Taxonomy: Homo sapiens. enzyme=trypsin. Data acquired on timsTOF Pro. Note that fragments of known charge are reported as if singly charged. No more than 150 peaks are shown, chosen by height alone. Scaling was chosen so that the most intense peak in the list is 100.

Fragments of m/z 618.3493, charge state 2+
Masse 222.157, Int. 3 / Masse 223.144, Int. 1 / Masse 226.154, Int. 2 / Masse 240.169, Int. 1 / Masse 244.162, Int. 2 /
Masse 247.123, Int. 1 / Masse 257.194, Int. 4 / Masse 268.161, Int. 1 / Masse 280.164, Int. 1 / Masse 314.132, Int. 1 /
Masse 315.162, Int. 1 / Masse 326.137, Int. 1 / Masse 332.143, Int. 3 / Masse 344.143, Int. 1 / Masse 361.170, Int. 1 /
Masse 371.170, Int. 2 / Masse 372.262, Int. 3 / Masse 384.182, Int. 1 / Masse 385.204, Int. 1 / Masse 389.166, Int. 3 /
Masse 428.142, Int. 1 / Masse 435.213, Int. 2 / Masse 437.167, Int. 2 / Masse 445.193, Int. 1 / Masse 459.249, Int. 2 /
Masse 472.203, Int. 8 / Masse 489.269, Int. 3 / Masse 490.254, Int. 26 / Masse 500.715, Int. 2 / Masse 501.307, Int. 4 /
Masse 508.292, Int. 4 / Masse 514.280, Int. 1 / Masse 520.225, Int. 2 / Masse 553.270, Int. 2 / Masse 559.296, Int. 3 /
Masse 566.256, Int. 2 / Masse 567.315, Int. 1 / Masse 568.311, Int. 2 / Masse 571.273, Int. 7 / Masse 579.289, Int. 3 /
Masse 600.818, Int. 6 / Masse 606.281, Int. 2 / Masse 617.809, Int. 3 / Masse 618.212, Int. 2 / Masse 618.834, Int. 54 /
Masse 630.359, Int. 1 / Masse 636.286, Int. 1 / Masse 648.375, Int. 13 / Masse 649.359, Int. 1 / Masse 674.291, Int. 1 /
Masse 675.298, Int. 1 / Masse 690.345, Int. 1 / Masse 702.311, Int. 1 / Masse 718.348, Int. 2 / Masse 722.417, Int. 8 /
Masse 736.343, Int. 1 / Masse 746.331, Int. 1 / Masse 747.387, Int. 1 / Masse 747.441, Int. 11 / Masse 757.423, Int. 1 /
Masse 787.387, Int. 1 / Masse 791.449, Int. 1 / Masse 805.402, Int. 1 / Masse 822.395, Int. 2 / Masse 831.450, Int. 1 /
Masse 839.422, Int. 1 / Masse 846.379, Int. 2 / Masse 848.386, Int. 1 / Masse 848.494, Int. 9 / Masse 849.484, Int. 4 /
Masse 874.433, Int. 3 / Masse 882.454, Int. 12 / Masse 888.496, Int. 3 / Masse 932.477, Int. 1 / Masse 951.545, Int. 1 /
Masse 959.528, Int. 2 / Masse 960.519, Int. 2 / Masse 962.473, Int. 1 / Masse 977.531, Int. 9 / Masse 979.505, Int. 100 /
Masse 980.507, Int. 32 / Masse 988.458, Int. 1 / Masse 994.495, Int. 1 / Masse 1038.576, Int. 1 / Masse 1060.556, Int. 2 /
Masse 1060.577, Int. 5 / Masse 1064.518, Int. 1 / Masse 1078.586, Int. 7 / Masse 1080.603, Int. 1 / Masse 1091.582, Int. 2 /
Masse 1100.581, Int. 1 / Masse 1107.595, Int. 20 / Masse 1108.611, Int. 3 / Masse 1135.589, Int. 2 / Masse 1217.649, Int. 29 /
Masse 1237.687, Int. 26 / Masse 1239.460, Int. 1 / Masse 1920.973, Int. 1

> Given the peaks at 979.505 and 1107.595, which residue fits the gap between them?
The two peaks differ by 128.090; this matches lysine (K), residue mass 128.095.

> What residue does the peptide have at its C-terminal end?
Arginine [R].

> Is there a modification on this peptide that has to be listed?
Yes, this peptide has carbamidomethylation on C4.

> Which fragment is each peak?
508.292 y4+, 722.417 y6+, 882.454 y7+, 979.505 y8+, 490.254 y8++, 1107.595 y9+, 257.194 b2+, 514.280 b4+, 962.473 y8-NH3+, 240.169 b2-NH3+, 874.433 b7-NH3+, 226.154 internal-KP, 980.507 y8+ isotope

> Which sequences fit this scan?
KKPC(+57.02)ITYGLR (99%)

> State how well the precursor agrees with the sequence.
Theoretical m/z 618.3501; mass error -1.3 ppm.

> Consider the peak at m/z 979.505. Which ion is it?
You are looking at y8+ at m/z 979.505, which corresponds to the last 8 residues (PCITYGLR), charge 1+.

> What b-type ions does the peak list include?
b2 and b4.

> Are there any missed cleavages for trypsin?
The chain stayed uncut after K1, which makes 1.